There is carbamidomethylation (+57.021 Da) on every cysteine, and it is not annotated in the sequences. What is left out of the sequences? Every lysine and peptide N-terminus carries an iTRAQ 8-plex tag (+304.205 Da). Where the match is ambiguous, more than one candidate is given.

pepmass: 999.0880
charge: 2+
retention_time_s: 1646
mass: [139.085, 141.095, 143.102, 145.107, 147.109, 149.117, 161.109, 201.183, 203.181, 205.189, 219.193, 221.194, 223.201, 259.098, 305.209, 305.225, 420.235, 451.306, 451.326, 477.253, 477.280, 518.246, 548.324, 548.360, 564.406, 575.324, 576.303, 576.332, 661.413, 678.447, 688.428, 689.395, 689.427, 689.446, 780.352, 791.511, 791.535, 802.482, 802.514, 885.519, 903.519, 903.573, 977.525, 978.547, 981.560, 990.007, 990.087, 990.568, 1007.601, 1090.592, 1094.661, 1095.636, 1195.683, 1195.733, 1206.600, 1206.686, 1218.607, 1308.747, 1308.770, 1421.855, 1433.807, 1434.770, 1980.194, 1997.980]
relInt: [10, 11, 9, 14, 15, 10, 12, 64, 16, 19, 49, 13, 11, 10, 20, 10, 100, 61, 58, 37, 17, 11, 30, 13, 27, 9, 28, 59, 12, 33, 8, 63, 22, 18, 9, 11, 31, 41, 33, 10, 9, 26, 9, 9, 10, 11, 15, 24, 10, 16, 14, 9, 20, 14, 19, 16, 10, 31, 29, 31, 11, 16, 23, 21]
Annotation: y1 at 451.326 | y2 at 564.406 | y3 at 678.447 | y4 at 791.535 | y6 at 1007.601 | y8 at 1195.683 | y9 at 1308.770 | y10 at 1421.855 | b1 at 420.235 | b2 at 477.253 | b3 at 576.332 | b5 at 802.482 | b7 at 990.568 | b11 at 1433.807 | y3-NH3 at 661.413 | b6-H2O at 885.519 | a3 at 548.324 | parent-H2O²⁺ at 990.087
Best match: DGVILTSTDLNIK
Probability: 99%
Mods: only the fixed ones; Chemical formula: C74[13C]14H153N21[15N]2O28; Theoretical neutral mass: 1996.1666 Da; Mass error: -2.6 ppm; Backbone bonds with an ion: 10 of 12; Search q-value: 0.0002; Source protein: Uncharacterized protein (Ahy_A05g023619, A0A445D4A2); Neutral mass: 1996.161 Da

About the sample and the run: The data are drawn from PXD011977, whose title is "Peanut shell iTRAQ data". Taxon: Arachis hypogaea. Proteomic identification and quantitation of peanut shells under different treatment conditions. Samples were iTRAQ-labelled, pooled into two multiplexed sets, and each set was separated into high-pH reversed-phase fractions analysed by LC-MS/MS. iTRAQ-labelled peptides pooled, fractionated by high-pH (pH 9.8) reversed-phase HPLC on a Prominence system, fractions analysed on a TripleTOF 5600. The digest was prepared with trypsin. Data were collected on TripleTOF 5600.